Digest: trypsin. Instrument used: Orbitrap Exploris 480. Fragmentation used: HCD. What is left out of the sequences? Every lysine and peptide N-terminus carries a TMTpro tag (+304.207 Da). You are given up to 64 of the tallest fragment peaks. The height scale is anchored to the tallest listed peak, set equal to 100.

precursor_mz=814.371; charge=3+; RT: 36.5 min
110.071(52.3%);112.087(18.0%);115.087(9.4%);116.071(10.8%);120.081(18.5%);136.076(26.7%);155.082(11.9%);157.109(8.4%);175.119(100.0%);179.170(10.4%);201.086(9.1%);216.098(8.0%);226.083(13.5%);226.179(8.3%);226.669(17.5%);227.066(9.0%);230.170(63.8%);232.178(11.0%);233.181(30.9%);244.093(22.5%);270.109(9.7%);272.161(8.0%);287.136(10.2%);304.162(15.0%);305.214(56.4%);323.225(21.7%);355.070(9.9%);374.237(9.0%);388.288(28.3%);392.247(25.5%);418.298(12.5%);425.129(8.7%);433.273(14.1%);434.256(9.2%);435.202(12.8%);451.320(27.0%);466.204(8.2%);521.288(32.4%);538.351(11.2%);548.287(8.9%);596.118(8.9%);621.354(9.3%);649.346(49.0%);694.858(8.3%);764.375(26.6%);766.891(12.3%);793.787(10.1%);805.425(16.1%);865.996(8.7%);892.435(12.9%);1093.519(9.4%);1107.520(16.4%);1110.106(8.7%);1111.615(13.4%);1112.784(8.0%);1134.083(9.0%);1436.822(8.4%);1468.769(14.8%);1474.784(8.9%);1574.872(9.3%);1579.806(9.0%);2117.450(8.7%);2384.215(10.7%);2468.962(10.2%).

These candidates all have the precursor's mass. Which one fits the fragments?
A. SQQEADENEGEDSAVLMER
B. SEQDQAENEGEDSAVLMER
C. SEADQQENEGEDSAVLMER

SEQDQAENEGEDSAVLMER, option B. Ion matches (b and y): 6 for A, 10 for B and 7 for C.

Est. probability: 0.99
Fragment matches: 175.119 is y1 | 304.162 is y2 | 435.202 is y3 | 548.287 is y4 | 805.425 is y7 | 392.247 is b1 | 521.288 is b2 | 649.346 is b3 | 764.375 is b4 | 892.435 is b5 | 157.109 is y1-H2O | 287.136 is y2-NH3 | 621.354 is a3 | 112.087 is immonium R-NH3 | 305.214 is whole tag